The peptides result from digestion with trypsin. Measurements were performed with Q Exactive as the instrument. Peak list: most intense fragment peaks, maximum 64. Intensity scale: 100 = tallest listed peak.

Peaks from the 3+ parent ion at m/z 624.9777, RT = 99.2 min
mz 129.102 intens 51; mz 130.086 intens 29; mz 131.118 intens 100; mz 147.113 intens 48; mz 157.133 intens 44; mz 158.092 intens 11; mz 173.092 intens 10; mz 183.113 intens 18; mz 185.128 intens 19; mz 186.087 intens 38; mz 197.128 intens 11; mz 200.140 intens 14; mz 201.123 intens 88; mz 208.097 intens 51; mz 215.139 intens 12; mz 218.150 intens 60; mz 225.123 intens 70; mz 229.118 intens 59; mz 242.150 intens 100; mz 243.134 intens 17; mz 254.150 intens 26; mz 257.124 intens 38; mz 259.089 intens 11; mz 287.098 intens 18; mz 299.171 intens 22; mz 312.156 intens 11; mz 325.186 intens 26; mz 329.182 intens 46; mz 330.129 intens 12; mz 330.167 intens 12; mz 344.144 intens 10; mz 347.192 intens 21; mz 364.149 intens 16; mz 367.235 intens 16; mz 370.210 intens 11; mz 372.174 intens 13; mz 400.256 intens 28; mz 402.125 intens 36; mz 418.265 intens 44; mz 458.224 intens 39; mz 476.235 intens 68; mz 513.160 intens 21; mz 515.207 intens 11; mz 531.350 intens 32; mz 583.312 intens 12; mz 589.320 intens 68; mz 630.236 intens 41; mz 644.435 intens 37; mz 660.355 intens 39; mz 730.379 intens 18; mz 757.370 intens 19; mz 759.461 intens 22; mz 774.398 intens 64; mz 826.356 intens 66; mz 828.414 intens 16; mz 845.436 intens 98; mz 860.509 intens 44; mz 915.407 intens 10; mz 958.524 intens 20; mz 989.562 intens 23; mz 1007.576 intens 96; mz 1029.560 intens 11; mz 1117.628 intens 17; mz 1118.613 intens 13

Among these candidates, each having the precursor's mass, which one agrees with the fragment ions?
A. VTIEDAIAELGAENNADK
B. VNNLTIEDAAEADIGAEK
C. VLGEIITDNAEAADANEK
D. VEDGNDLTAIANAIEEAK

Answer: D, VEDGNDLTAIANAIEEAK. How many b and y ions match? 2 for A, 2 for B, 1 for C and 15 for D.

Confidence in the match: confident
Ion assignments: 129.102 [y1-18] | 130.086 [y1-17] | 147.113 [y1] | 157.133 [int AI-28] | 158.092 [int AN-28] | 173.092 [int TA] | 185.128 [int AI] | 186.087 [int AN] | 197.128 [int LT-18] | 200.140 [y2-18] | 201.123 [a2] | 215.139 [int LT] | 218.150 [y2] | 225.123 [int IE-18] | 229.118 [b2] | 243.134 [int IE] | 257.124 [int ANA] | 287.098 [int DGN] | 299.171 [int IAN] | 329.182 [y3-18] | 330.129 [int EEA] | 330.167 [y3-17] | 344.144 [b3] | 347.192 [y3] | 370.210 [int AIAN] | 372.174 [int IEE] | 402.125 [int DGND] | 458.224 [y4-18] | 476.235 [y4] | 515.207 [b5] | 589.320 [y5] | 630.236 [b6] | 660.355 [y6] | 757.370 [y7-17] | 774.398 [y7] | 826.356 [b8-18] | 828.414 [y8-17] | 845.436 [y8] | 915.407 [b9] | 958.524 [y9] | 1029.560 [y10]
Probable co-eluting peptide: LQFTDILGTIK [z=2] - 242.150 [b2] | 418.265 [y4] | 531.350 [y5] | 644.435 [y6] | 759.461 [y7] | 860.509 [y8] | 1007.576 [y9]